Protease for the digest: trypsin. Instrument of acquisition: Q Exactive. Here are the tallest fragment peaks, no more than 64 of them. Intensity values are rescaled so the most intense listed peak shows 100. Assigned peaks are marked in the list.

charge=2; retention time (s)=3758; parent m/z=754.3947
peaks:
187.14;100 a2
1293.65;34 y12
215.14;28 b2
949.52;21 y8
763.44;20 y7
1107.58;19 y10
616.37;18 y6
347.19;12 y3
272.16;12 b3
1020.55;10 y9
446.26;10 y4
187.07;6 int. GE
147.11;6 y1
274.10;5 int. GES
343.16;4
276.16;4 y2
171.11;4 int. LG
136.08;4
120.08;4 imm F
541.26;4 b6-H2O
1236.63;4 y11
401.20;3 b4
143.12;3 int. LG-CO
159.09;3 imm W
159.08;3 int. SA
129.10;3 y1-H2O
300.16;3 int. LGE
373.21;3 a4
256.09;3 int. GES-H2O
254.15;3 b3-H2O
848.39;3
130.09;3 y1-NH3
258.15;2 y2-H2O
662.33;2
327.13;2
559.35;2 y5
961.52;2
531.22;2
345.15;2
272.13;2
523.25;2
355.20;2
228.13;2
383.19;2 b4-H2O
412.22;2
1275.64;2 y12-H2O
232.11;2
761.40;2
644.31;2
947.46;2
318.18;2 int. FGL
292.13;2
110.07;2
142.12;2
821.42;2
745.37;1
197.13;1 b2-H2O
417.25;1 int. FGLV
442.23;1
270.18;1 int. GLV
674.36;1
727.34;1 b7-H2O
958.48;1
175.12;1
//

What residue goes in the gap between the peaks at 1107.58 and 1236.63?
The step is 129.05; glutamate (E) has residue mass 129.04 and matches it.

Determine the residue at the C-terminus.
Residue: lysine (K).

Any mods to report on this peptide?
No modifications to list.

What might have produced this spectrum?
* TLGESAWFGLVAEK (0.99)

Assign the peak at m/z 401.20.
m/z 401.20 is assigned as b4, that is, the first 4 residues (TLGE), charge 1+.

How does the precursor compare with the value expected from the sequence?
The mass error is +2.0 ppm, as the calculated m/z is 754.3932.

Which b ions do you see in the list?
b2, b3 and b4.

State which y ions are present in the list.
y1, y2, y3, y4, y5, y6, y7, y8, y9, y10, y11 and y12.